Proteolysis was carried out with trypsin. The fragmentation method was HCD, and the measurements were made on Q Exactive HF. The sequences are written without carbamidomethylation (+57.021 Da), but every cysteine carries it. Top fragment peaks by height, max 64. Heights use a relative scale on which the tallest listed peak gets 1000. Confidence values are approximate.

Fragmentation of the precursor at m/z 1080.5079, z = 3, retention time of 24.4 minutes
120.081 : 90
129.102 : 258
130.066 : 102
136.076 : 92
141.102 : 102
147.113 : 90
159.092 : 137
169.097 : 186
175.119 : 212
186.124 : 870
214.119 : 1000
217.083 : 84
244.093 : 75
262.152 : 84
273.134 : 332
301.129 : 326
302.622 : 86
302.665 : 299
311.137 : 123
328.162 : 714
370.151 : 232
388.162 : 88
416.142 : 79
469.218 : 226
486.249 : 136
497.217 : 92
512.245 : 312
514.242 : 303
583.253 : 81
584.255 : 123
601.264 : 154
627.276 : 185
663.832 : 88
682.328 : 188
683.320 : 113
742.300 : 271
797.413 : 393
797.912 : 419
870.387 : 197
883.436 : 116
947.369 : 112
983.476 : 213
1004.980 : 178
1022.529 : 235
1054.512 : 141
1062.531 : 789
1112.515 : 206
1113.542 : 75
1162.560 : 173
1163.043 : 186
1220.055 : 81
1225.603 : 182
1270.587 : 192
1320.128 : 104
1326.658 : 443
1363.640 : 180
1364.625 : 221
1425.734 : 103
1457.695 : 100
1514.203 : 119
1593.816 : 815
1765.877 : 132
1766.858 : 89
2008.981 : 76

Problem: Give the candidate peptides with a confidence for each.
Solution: NVNWSVTDSEVNEGDPAVTLELKDDSYSR
Match confidence: firm

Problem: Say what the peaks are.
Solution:
mz,ion
175.119,y1
262.152,y2
512.245,y4
627.276,y5
742.300,y6
870.387,y7
983.476,y8
1112.515,y9
1225.603,y10
1326.658,y11
663.832,y11++
1425.734,y12
1593.816,y14
797.413,y14++
1765.877,y16
883.436,y16++
1004.980,y18++
1054.512,y19++
1162.560,y21++
1220.055,y22++
1270.587,y23++
1320.128,y24++
1363.640,y25++
214.119,b2
328.162,b3
514.242,b4
1364.625,b25++
311.137,b3-NH3
497.217,b4-NH3
584.255,b5-NH3
682.328,b6-H2O
683.320,b6-NH3
186.124,a2
486.249,a4
141.102,PA-CO internal
169.097,PA internal
217.083,TD internal
244.093,NE internal
273.134,NW-CO internal
301.129,NW internal
370.151,NWS-H2O internal
388.162,NWS internal
416.142,NEGD internal
136.076,immonium Y
159.092,immonium W
797.912,y14++ M+1

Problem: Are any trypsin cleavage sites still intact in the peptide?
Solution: The sequence shows 1: after K23.